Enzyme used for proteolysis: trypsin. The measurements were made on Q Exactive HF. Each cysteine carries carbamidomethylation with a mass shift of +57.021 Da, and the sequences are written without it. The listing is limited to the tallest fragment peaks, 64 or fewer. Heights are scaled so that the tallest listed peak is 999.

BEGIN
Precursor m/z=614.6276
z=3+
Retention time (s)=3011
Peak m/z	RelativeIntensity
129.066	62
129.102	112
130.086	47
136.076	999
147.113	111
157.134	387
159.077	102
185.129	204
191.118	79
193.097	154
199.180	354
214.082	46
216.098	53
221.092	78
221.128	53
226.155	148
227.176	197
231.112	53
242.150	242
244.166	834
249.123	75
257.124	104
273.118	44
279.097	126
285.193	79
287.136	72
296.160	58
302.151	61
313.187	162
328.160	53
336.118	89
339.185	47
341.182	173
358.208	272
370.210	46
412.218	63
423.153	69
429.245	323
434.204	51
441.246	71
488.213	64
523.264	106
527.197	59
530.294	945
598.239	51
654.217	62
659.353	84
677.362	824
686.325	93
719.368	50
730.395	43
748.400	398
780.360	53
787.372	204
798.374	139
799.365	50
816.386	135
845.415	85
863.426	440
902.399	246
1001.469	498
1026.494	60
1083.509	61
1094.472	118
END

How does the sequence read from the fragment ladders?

The precursor has m/z 614.6276 and charge 3+, which gives a neutral mass of 1840.861 Da.

y ladder from the C-terminus, baseline water + proton = 19.018:
y1 147.113: +128.095 = K
y2 244.166: +97.053 = P
y3 358.208: +114.042 = N
y4 429.245: +71.037 = A
y5 530.294: +101.049 = T
y6 677.362: +147.068 = F
y7 748.400: +71.038 = A
y8 863.426: +115.026 = D
y9 1026.494: +163.068 = Y
y10 1083.509: +57.015 = G
Last y -> MH+ (whole peptide): 758.36 = residues left unassigned

The b series goes from the N-terminus, and its starting value is a proton (1.007):
b2 185.129: +184.122 = a mass that would fit A + L/I
b3 242.150: +57.021 = G
b4 313.187: +71.037 = A
b5 441.246: +128.059 = Q
b? 816.386: +375.140 = residues left unassigned
b? 1094.472: +278.086 = a mass that would fit D + Y, or M + M(+15.99)

Given the precursor mass, the b ion at 441.246 and the y ion at 1083.509 break bonds that are 318.12 apart: residues left unassigned

So far the sequence reads [gap 184.122]GAQ[gap 318.12]GYDAFTANPK, with masses in place of the unread parts.

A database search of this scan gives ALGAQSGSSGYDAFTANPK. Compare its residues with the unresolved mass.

184.122: AL, 184.121 by calculation
318.12: SGSS, 318.118 by calculation
Whole peptide: calculated 1840.859 Da, measured 1840.861.

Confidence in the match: near certain, 99%
Fragment matches:
147.11	y1+ +K
244.17	y2+ +P
358.21	y3+ +N
429.25	y4+ +A
530.29	y5+ +T
677.36	y6+ +F
339.19	y6++
748.40	y7+ +A
863.43	y8+ +D
1026.49	y9+ +Y
1083.51	y10+ +G
185.13	b2+ +AL
242.15	b3+ +G
313.19	b4+ +A
441.25	b5+ +Q
816.39	b10+
1094.47	b12+ +YD
129.10	y1-H2O+
130.09	y1-NH3+
226.16	y2-H2O+
341.18	y3-NH3+
412.22	y4-NH3+
659.35	y6-H2O+
730.40	y7-H2O+
845.42	y8-H2O+
798.37	b10-H2O+
799.37	b10-NH3+
157.13	a2+
285.19	a4+
129.07	int GA
193.10	int GY-CO
216.10	int QS
221.09	int GY
221.13	int FT-CO
231.11	int FT-H2O
249.12	int FT
257.12	int GAQ
273.12	int QSG
279.10	int YD
287.14	int AQS
336.12	int GYD
370.21	int LGAQ
423.15	int SGYD
434.20	int FTAN
136.08	imm(Y)